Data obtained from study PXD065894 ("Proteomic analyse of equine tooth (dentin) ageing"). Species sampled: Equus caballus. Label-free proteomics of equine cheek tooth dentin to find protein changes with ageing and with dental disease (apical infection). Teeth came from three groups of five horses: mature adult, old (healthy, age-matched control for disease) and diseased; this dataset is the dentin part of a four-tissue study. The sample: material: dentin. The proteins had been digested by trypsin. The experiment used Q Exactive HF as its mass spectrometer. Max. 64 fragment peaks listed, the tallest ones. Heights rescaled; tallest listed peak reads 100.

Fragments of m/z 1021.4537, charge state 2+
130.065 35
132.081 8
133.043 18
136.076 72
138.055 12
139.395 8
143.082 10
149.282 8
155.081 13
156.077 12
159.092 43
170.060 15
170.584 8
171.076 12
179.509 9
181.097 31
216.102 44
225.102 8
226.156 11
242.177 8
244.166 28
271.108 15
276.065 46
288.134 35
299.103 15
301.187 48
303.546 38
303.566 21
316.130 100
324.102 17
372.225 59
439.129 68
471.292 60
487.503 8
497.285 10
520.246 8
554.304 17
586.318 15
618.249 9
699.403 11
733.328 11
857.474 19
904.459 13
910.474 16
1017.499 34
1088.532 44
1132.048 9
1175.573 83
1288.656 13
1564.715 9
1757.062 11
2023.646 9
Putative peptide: WEYC[+57.0215]DISAC[+57.0215]SALDVAGPK (confidence 0.99)
Mods: carbamidomethylation on C4 and carbamidomethylation on C9 | Formula: C88H132N22O30S2 | Intensity explained: 65% | Cleavages seen: 12 of 17 | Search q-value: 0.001 | From protein: Factor VII-activating protease (HABP2, A0A5F5PJC3) | Position in protein: 227-244 | Taxon: Equus caballus | Observed mass: 2040.893 Da
Peak assignments: 316.130 is b(2)+, 1175.573 is y(12)+, 136.076 is Imm-Y, 439.129 is internal YC[+57.0215]D, 471.292 is y(5)+, 372.225 is y(4)+, 301.187 is y(3)+, 276.065 is internal C[+57.0215]D, 1088.532 is y(11)+, 159.092 is Imm-W, 288.134 is a(2)+, 1017.499 is y(10)+, 244.166 is y(2)+, 857.474 is y(9)+, 133.043 is Imm-C(cam), 324.102 is internal YC[+57.0215], 586.318 is y(6)+, 1288.656 is y(13)+, 155.081 is internal GP, 699.403 is y(7)+, 226.156 is y(2)-H2O+